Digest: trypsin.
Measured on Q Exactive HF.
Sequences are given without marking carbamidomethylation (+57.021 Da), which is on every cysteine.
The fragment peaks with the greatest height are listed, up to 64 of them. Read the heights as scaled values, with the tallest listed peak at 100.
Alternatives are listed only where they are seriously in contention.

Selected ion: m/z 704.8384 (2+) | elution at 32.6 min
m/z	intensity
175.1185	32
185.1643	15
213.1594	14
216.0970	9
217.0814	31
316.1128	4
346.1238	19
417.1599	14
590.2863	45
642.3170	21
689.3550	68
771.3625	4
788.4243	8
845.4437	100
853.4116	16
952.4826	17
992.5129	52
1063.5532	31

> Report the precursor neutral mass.
The expression (m/z − 1.00728) × 2 evaluates to 1407.662 Da.

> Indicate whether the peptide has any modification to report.
No.

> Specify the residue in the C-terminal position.
Residue: arginine (R).

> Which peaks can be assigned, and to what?
175.12: y1
217.08: b2
316.11: internal-DEA
346.12: b3
417.16: b4
590.29: y6
689.36: y7
788.42: y8
845.44: y9
992.51: y10
1063.55: y11

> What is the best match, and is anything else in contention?
TDEAFGVVGTEGAR (very high, 99%)

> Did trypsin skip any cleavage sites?
Count: 0.